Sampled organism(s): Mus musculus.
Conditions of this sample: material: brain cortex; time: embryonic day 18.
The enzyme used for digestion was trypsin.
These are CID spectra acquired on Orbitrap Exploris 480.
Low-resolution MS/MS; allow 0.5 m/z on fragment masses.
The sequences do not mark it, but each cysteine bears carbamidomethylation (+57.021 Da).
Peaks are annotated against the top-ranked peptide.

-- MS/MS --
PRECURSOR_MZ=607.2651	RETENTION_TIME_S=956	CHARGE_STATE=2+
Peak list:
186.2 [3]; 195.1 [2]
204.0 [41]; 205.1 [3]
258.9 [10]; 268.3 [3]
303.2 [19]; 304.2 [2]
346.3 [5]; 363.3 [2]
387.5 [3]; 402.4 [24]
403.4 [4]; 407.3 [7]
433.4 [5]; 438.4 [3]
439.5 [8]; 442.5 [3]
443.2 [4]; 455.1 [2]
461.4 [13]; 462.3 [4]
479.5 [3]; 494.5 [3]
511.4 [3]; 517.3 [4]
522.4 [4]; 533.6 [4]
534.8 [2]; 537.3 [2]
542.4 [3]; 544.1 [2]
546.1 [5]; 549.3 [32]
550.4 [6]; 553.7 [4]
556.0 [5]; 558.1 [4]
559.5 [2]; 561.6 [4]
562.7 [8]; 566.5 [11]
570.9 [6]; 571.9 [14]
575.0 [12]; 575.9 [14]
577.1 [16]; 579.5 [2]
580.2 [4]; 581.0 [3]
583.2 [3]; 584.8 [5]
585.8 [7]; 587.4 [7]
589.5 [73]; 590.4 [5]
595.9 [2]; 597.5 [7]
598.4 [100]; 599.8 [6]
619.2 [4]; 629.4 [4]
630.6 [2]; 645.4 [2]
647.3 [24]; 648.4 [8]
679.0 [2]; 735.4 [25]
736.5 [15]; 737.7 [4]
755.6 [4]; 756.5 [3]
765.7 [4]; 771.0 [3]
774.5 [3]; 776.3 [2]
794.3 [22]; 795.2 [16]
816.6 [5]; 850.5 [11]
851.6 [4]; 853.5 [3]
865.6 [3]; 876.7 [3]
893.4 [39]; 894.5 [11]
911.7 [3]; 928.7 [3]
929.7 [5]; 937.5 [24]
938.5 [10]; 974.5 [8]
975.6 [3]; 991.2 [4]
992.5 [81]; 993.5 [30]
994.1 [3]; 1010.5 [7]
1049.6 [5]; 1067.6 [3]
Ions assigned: 204.0 is y2 +GK, 303.2 is y3 +V, 402.4 is y4 +V, 549.3 is y5 +M[Oxidation], 735.4 is y6 +W, 850.5 is y7 +D, 937.5 is y8 +S, 1010.5 is b8, 186.2 is y2-H2O, 647.3 is b5-H2O, 794.3 is b6-H2O, 893.4 is b7-H2O, 992.5 is b8-H2O, 598.4 is precursor-H2O 2+, 403.4 is y4 isotope, 550.4 is y5 isotope, 648.4 is b5-H2O isotope, 736.5 is y6 isotope, 851.6 is y7 isotope, 894.5 is b7-H2O isotope, 938.5 is y8 isotope, 993.5 is b8-H2O isotope
Interpretation: EM[Oxidation]SDWM[Oxidation]VVGK - confident, 99%
Theoretical neutral mass: 1212.5155 Da
Mass error: +0.1 ppm
Intensity explained: 55%
Cleavages seen: 7 of 9
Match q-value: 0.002
Observed mass: 1212.516 Da